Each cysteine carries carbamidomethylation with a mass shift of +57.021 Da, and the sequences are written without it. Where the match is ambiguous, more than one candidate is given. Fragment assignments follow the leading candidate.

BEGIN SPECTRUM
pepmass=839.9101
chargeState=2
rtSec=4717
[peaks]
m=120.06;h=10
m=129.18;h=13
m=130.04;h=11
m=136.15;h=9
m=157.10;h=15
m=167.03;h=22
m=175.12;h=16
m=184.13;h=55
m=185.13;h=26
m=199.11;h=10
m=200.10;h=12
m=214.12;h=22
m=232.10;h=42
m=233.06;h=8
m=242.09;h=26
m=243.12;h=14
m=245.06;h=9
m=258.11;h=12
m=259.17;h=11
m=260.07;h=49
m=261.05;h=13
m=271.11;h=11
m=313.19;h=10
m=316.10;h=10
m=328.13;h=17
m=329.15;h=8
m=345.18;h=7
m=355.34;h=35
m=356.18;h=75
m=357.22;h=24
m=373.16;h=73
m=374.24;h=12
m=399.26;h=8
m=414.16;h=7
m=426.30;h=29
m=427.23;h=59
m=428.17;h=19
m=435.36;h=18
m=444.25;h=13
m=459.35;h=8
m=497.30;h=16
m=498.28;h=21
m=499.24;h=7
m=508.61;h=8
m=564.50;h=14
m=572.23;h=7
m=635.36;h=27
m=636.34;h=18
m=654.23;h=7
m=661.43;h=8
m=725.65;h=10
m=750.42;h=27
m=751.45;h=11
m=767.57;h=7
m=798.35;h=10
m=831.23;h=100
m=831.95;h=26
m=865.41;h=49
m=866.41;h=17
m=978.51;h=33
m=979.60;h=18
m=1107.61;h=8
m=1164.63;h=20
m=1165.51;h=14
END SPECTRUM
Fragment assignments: 175.12 y1 +R, 435.36 y3 +FI, 635.36 y5 +AE, 750.42 y6 +D, 865.41 y7 +D, 978.51 y8 +I, 1107.61 y9 +E, 1164.63 y10 +G, 654.23 y12^2+ +AA, 260.07 b2 +QM, 373.16 b3 +L, 444.25 b4 +A, 572.23 b6 +AG, 157.10 y1-H2O, 242.09 b2-H2O, 355.34 b3-H2O, 356.18 b3-NH3, 426.30 b4-H2O, 427.23 b4-NH3, 497.30 b5-H2O, 498.28 b5-NH3, 232.10 a2, 345.18 a3, 831.23 prec-H2O^2+, 120.06 imm(F), 357.22 b3-NH3 isotope, 374.24 b3 isotope, 428.17 b4-NH3 isotope, 499.24 b5-NH3 isotope, 751.45 y6 isotope, 866.41 y7 isotope, 979.60 y8 isotope, 1165.51 y10 isotope
Sequence: QMLAAGEIDDAEFIR (very high, 99%)
Modifications: none; Elemental formula: C72H115N19O25S; Calculated monoisotopic mass: 1677.8032 Da; Intensity explained: 68%; Bond coverage: 11 of 14; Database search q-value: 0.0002

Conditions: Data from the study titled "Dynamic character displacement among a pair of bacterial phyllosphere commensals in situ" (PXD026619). Organisms in this study: Rhizobium sp. Leaf68 and Sphingomonas sp. Leaf257. Enzyme used for proteolysis: trypsin. Mass spectrometer: Orbitrap Fusion. Fragmentation method: HCD. Fragment masses are of low resolution, good to about 0.5 m/z.